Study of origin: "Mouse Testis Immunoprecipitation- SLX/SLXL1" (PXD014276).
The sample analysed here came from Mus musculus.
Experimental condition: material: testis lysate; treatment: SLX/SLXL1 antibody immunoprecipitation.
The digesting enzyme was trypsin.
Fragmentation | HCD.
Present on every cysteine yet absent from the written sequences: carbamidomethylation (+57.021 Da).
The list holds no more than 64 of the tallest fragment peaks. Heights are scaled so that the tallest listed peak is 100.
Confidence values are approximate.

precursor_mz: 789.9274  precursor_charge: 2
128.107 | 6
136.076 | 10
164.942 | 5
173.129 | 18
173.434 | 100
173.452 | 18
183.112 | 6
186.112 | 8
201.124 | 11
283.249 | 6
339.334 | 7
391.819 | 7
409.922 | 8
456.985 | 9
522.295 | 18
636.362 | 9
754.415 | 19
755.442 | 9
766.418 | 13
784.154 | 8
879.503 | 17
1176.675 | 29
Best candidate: VTSDPSLLMLN[Deamidated]FLK [0.85]
Mods: deamidation on N11
Monoisotopic mass: 1577.8375 Da
Explained intensity: 33%
Backbone bonds with an ion: 5 of 13
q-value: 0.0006
Protein's organism: Mus musculus
Measured neutral mass: 1577.840 Da
Order not shown by the fragments: V1-T2, S3-D4, P5-L7, M9-L10, N11-K14
Assignments: 522.30 = y4 | 766.42 = y6 | 879.50 = y7 | 1176.68 = y10 | 201.12 = b2 | 183.11 = b2-H2O | 173.13 = a2